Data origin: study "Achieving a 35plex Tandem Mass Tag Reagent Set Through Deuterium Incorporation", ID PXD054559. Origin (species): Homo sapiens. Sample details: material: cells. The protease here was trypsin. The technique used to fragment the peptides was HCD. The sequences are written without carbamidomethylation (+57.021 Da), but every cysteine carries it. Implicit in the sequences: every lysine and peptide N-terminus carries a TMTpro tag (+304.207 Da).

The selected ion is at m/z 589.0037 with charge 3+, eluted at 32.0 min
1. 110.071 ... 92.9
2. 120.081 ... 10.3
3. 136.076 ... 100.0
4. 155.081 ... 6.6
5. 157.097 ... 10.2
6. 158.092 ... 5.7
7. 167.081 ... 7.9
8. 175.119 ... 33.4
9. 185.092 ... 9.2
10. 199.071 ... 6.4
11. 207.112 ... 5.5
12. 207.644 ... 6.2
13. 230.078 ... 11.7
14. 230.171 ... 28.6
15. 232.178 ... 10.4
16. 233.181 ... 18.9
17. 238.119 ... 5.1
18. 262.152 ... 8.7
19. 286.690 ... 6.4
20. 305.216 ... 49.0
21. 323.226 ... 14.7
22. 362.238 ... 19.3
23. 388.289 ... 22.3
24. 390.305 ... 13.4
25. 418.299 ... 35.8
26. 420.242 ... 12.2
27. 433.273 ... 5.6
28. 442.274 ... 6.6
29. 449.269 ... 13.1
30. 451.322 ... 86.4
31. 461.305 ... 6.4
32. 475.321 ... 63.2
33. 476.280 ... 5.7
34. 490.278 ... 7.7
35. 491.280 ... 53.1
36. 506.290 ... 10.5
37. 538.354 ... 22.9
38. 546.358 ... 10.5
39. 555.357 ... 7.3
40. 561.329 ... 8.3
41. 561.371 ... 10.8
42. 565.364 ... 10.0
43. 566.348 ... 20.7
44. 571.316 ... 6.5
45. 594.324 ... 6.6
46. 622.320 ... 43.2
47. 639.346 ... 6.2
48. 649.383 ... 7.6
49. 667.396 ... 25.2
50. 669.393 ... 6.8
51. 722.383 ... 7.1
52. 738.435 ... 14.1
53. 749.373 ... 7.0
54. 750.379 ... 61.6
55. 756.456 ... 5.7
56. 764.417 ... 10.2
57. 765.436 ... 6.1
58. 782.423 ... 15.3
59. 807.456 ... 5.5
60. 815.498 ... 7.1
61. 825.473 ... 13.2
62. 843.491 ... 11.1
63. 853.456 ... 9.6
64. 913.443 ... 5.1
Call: IGPPSSPSATDK
P(correct): 0.99
Modifications: only the fixed ones; Formula: C65[13C]14H131N15[15N]4O25; Explained intensity: 30%; Bond coverage: 9 of 11; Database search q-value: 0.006; Order not fixed by the main ion series: P3-S5
Assignments:
1. 110.071 ... 92.9 "none"
2. 120.081 ... 10.3 "none"
3. 136.076 ... 100.0 "none"
4. 155.081 ... 6.6 "none"
5. 157.097 ... 10.2 "none"
6. 158.092 ... 5.7 "none"
7. 167.081 ... 7.9 "none"
8. 175.119 ... 33.4 "none"
9. 185.092 ... 9.2 "none"
10. 199.071 ... 6.4 "none"
11. 207.112 ... 5.5 "none"
12. 207.644 ... 6.2 "none"
13. 230.078 ... 11.7 "none"
14. 230.171 ... 28.6 "none"
15. 232.178 ... 10.4 "none"
16. 233.181 ... 18.9 "none"
17. 238.119 ... 5.1 "none"
18. 262.152 ... 8.7 "none"
19. 286.690 ... 6.4 "none"
20. 305.216 ... 49.0 "intact tag"
21. 323.226 ... 14.7 "none"
22. 362.238 ... 19.3 "none"
23. 388.289 ... 22.3 "none"
24. 390.305 ... 13.4 "a1+"
25. 418.299 ... 35.8 "b1+"
26. 420.242 ... 12.2 "none"
27. 433.273 ... 5.6 "none"
28. 442.274 ... 6.6 "none"
29. 449.269 ... 13.1 "none"
30. 451.322 ... 86.4 "y1+"
31. 461.305 ... 6.4 "none"
32. 475.321 ... 63.2 "b2+"
33. 476.280 ... 5.7 "none"
34. 490.278 ... 7.7 "none"
35. 491.280 ... 53.1 "none"
36. 506.290 ... 10.5 "none"
37. 538.354 ... 22.9 "none"
38. 546.358 ... 10.5 "none"
39. 555.357 ... 7.3 "none"
40. 561.329 ... 8.3 "none"
41. 561.371 ... 10.8 "none"
42. 565.364 ... 10.0 "none"
43. 566.348 ... 20.7 "y2+"
44. 571.316 ... 6.5 "none"
45. 594.324 ... 6.6 "none"
46. 622.320 ... 43.2 "none"
47. 639.346 ... 6.2 "none"
48. 649.383 ... 7.6 "y3-H2O+"
49. 667.396 ... 25.2 "y3+"
50. 669.393 ... 6.8 "none"
51. 722.383 ... 7.1 "none"
52. 738.435 ... 14.1 "y4+"
53. 749.373 ... 7.0 "none"
54. 750.379 ... 61.6 "none"
55. 756.456 ... 5.7 "b5+"
56. 764.417 ... 10.2 "none"
57. 765.436 ... 6.1 "none"
58. 782.423 ... 15.3 "none"
59. 807.456 ... 5.5 "y5-H2O+"
60. 815.498 ... 7.1 "a6+"
61. 825.473 ... 13.2 "y5+"
62. 843.491 ... 11.1 "b6+"
63. 853.456 ... 9.6 "none"
64. 913.443 ... 5.1 "none"